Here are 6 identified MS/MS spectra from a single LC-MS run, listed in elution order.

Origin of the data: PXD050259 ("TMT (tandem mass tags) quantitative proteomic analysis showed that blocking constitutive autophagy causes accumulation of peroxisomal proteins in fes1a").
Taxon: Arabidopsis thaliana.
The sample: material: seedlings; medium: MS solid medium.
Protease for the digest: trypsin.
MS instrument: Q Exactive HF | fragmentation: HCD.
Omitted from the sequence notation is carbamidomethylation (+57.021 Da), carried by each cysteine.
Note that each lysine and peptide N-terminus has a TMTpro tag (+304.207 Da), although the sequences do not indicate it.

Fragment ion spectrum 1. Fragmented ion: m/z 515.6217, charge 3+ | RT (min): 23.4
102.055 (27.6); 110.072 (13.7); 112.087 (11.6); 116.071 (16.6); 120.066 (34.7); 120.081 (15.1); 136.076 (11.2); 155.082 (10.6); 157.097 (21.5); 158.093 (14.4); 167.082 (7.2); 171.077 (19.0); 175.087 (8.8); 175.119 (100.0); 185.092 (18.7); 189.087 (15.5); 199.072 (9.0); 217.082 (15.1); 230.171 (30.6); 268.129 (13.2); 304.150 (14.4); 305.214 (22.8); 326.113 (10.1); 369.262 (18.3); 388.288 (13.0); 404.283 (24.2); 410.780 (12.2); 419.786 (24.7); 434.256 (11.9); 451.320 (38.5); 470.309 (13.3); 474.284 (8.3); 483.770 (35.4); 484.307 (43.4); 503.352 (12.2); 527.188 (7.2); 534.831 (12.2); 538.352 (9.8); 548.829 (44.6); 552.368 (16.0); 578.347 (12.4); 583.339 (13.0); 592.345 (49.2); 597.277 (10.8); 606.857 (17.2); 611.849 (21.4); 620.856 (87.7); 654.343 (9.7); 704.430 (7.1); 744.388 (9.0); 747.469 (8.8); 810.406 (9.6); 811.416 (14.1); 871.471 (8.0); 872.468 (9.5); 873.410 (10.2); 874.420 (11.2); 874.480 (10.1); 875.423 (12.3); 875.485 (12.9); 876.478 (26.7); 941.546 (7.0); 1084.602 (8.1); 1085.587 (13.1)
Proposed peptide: KTEESGPST isolated at M+1, very high, 99%
Elemental formula: C53[13C]14H112N12[15N]4O24; Backbone bonds with an ion: 7 of 8; Residues the ladder does not order: P7-S8
Marked peaks: y1-H2O+ = 102.06, y1+ = 120.07, y2-H2O+ = 189.09, y3+ = 304.15, intact tag = 305.21, b1++ = 369.26, b2-H2O++ = 410.78, b2++ = 419.79, b3++ = 484.31, b4++ = 548.83, b5-H2O++ = 583.34, b5++ = 592.35, b6-H2O++ = 611.85, b6++ = 620.86

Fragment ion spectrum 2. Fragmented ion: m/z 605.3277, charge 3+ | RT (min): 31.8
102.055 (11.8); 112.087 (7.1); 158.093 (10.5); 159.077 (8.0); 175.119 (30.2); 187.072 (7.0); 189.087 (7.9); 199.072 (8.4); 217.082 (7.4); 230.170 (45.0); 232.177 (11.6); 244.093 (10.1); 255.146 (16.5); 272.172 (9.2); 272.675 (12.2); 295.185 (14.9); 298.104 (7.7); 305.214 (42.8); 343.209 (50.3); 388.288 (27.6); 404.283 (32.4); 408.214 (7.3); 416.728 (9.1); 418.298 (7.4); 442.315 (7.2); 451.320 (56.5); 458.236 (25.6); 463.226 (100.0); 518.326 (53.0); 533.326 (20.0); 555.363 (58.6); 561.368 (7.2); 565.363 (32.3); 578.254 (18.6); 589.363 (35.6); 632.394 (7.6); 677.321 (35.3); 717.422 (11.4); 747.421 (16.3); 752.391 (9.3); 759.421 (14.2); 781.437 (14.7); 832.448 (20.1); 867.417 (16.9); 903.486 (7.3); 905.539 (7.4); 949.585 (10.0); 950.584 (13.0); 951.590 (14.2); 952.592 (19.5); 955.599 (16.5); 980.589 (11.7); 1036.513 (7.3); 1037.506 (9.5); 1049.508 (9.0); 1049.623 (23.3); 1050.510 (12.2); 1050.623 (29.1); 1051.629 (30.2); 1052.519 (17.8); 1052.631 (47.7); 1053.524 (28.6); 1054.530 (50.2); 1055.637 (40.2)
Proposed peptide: VNAQDAESENK isolated at M+1, very high, 99%
Elemental formula: C63[13C]14H127N17[15N]4O28; Backbone bonds with an ion: 9 of 10; Residues the ladder does not order: S8-E9
Marked peaks: immonium E = 102.06, intact tag = 305.21, b1+ = 404.28, y1+ = 451.32, b2+ = 518.33, a3+ = 561.37, y2+ = 565.36, b3+ = 589.36, b4+ = 717.42, y4+ = 781.44, b5+ = 832.45, b6+ = 903.49

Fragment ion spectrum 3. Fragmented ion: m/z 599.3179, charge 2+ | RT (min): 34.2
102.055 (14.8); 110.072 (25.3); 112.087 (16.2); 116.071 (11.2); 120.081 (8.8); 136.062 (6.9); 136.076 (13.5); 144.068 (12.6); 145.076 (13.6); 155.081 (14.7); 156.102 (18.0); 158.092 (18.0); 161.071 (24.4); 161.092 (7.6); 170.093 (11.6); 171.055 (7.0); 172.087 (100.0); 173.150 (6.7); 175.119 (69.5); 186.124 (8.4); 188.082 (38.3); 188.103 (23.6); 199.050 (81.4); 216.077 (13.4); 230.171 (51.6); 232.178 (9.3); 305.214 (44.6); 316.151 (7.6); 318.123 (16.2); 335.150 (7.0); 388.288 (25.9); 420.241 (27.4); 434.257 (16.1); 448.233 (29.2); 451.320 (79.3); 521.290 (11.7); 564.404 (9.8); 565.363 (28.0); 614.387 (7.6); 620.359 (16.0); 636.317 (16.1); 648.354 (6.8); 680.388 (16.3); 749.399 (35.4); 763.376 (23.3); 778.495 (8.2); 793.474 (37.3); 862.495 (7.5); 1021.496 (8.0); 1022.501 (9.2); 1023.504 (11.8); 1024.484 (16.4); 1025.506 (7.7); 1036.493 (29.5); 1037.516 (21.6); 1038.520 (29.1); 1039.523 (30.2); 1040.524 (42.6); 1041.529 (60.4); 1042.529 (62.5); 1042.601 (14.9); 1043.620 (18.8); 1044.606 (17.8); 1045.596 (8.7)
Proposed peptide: ESVELCR isolated at M+1, very high, 99%
Elemental formula: C43[13C]7H86N12[15N]2O17S; Backbone bonds with an ion: 6 of 6; Residues the ladder does not order: none
Marked peaks: immonium E = 102.06, immonium R-NH3 = 112.09, y1-NH3+ = 158.09, y1+ = 175.12, intact tag = 305.21, y2-NH3+ = 318.12, y2+ = 335.15, b1+ = 434.26, y3+ = 448.23, b2+ = 521.29, b3+ = 620.36, b4+ = 749.40, y6+ = 763.38

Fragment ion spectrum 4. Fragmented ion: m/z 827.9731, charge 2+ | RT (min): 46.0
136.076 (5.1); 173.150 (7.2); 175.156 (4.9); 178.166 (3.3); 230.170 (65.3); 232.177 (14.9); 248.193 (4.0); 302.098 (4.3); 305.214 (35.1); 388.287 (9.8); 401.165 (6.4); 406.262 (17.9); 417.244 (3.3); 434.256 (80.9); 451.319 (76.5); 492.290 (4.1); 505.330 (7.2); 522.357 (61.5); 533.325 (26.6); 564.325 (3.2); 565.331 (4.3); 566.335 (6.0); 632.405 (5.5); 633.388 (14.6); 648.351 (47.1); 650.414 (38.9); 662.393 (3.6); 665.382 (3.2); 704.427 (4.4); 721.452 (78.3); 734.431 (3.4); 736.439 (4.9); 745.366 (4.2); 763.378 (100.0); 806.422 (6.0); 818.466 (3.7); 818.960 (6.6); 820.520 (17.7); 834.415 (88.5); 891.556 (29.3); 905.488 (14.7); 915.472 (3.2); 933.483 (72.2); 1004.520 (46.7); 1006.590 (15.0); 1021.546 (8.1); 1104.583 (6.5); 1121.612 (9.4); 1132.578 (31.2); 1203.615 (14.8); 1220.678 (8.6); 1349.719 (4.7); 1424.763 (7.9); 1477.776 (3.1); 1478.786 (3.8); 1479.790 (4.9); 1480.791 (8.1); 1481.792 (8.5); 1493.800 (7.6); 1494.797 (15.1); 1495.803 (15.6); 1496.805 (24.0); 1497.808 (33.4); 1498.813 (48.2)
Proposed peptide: EVDDAVAQAK isolated at M+1, very high, 99%
Elemental formula: C59[13C]14H122N14[15N]4O24; Backbone bonds with an ion: 9 of 9; Residues the ladder does not order: none
Marked peaks: internal DDA = 302.10, intact tag = 305.21, internal VDDA = 401.17, a1+ = 406.26, b1+ = 434.26, y1+ = 451.32, a2+ = 505.33, y2+ = 522.36, b2+ = 533.33, y3-H2O+ = 632.41, y3-NH3+ = 633.39, b3+ = 648.35, y3+ = 650.41, y4-NH3+ = 704.43, y4+ = 721.45, b4-H2O+ = 745.37, b4+ = 763.38, a5+ = 806.42, precursor-H2O++ = 818.47, precursor-NH3++ = 818.96, y5+ = 820.52, b5+ = 834.42, y6+ = 891.56, a6+ = 905.49, b6-H2O+ = 915.47, b6+ = 933.48, b7+ = 1004.52, y7+ = 1006.59, y8-NH3+ = 1104.58, y8+ = 1121.61, b8+ = 1132.58, b9+ = 1203.62, y9+ = 1220.68

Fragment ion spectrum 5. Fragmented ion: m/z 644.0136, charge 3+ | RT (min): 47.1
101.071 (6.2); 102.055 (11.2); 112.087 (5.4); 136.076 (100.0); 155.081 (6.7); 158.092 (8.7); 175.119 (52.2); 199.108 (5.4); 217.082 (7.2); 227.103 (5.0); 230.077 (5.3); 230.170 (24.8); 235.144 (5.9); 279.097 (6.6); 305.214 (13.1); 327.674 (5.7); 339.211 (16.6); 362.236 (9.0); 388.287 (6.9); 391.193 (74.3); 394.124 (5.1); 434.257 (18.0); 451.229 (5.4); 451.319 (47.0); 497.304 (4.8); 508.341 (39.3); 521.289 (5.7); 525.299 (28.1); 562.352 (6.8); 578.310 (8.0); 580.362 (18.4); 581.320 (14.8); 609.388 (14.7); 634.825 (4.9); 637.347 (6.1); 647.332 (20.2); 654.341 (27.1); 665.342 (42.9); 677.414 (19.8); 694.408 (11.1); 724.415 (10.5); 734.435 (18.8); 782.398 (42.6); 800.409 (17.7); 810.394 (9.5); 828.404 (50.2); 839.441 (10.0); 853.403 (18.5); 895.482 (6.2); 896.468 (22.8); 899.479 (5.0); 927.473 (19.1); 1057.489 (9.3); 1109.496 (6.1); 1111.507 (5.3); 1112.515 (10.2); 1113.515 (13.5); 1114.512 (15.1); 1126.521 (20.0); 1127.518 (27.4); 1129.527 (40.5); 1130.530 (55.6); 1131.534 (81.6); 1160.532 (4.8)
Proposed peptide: GYEQLNDAGPEK isolated at M+1, very high, 98%
Elemental formula: C72[13C]14H135N17[15N]4O28; Backbone bonds with an ion: 9 of 11; Residues the ladder does not order: N6-A8
Marked peaks: immonium Q = 101.07, immonium E = 102.06, immonium Y = 136.08, intact tag = 305.21, y3++ = 339.21, b1+ = 362.24, y1+ = 451.32, a2+ = 497.30, b2+ = 525.30, y2-H2O+ = 562.35, y2+ = 580.36, b3+ = 654.34, y3+ = 677.41, y4+ = 734.44, b4+ = 782.40, b5+ = 895.48

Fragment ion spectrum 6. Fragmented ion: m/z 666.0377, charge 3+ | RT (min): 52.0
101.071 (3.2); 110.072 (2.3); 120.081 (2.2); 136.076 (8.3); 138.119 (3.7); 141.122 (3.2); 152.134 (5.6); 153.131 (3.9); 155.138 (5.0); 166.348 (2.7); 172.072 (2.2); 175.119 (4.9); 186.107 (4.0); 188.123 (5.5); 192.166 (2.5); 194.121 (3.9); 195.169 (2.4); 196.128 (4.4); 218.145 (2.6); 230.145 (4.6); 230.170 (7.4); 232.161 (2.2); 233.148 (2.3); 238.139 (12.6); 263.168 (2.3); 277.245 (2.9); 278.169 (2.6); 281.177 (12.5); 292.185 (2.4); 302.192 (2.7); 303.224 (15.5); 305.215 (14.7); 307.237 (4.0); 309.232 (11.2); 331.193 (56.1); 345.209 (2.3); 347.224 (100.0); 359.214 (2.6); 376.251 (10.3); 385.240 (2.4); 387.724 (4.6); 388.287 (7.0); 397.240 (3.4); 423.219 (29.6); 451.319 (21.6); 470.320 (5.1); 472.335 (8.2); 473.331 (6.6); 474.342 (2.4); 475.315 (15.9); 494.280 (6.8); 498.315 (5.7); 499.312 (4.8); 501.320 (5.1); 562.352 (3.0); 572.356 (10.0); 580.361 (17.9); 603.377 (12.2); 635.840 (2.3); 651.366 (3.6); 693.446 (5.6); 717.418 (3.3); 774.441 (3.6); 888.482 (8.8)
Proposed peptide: AVQNGNVEDAIEK isolated at M+1, very high, 99%
Elemental formula: C73[13C]14H145N19[15N]4O29; Backbone bonds with an ion: 9 of 12; Residues the ladder does not order: V7-A10
Marked peaks: immonium Q = 101.07, intact tag = 305.22, y3++ = 347.22, b1+ = 376.25, y1+ = 451.32, b2+ = 475.32, y2-H2O+ = 562.35, y2+ = 580.36, b3+ = 603.38, y3+ = 693.45, b4+ = 717.42, b5+ = 774.44, b6+ = 888.48